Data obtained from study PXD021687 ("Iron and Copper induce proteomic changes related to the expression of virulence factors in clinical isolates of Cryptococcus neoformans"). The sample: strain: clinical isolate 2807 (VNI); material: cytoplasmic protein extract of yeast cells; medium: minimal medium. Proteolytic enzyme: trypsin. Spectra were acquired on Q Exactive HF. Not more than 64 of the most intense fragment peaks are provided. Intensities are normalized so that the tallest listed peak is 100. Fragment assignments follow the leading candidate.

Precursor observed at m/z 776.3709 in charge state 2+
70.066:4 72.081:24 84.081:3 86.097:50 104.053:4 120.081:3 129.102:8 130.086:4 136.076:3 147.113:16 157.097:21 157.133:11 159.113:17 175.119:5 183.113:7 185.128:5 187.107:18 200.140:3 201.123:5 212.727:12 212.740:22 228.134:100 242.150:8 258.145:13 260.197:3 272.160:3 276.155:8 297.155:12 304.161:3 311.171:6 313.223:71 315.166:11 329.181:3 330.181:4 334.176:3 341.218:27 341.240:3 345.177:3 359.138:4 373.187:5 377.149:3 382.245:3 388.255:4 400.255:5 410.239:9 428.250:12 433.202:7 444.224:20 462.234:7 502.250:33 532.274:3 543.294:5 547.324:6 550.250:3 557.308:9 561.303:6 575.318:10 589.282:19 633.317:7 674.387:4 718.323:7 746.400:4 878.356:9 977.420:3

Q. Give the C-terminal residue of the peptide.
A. K, lysine.

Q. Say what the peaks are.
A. {"147.113": "y1 +K", "276.155": "y2 +E", "502.250": "y4 +PE", "589.282": "y5 +S", "718.323": "y6 +E", "878.356": "y7 +C(cam)", "977.420": "y8 +V", "157.097": "b2 +VG", "228.134": "b3 +A", "341.218": "b4 +I", "428.250": "b5 +S", "575.318": "b6 +F", "674.387": "b7 +V", "130.086": "y1-NH3", "258.145": "y2-H2O", "410.239": "b5-H2O", "557.308": "b6-H2O", "129.102": "a2", "200.140": "a3", "313.223": "a4", "400.255": "a5", "547.324": "a6", "157.133": "AI-CO internal", "183.113": "IS-H2O internal", "185.128": "AI internal", "201.123": "IS internal", "242.150": "GAI internal", "272.160": "AIS internal", "329.181": "GAIS internal", "334.176": "SFV internal", "70.066": "imm P", "72.081": "imm V", "84.081": "imm K-NH3", "86.097": "imm L/I", "120.081": "imm F"}

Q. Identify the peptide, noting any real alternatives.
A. VGAISFVC(cam)ESPEEK (prob. 99%)

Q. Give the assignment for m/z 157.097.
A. m/z: 157.097 | Ion: b2 | Description: the first 2 residues (VG), charge 1+